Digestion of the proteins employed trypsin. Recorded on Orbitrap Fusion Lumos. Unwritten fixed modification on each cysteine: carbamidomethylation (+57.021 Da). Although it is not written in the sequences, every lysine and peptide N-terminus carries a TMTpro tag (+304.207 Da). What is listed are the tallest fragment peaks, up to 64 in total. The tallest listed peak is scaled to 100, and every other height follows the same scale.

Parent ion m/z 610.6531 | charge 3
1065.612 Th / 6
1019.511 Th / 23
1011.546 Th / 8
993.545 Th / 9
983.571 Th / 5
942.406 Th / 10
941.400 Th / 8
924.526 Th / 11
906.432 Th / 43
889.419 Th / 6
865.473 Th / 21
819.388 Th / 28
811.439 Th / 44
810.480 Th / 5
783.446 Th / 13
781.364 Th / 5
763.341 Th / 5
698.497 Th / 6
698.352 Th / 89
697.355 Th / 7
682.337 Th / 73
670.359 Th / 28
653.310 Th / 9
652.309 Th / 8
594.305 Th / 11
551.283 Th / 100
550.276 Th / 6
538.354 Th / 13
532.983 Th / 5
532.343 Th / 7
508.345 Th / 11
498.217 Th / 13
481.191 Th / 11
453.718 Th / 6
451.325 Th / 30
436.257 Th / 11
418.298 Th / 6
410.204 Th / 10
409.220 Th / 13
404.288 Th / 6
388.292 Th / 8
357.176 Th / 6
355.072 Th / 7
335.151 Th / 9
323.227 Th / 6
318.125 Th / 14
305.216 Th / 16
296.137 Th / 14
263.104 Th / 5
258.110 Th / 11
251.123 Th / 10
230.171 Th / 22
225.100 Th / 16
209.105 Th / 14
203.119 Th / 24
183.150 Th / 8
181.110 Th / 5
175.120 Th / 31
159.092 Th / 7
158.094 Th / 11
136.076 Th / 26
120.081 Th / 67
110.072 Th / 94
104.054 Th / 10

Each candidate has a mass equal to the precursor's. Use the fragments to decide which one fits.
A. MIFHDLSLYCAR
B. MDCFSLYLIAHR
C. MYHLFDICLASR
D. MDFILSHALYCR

Pick D, MDFILSHALYCR.

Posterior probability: 0.99
Peak identities: immonium M at 104.054; immonium H at 110.072; immonium F at 120.081; immonium Y at 136.076; y1-NH3 at 158.094; y1 at 175.120; int(HA-CO) at 181.110; int(HA) at 209.105; int(SH) at 225.100; int(DF) at 263.104; int(SHA) at 296.137; intact tag at 305.216; y2-NH3 at 318.125; y2 at 335.151; int(LSHA) at 409.220; y6^2 at 410.204; b1 at 436.257; y7^2 at 453.718; y3-NH3 at 481.191; y3 at 498.217; b2 at 551.283; a3 at 670.359; y5 at 682.337; b3 at 698.352; a4 at 783.446; b4 at 811.439; y6 at 819.388; y7-NH3 at 889.419; y7 at 906.432; b5 at 924.526; b6-H2O at 993.545; b6 at 1011.546; y8 at 1019.511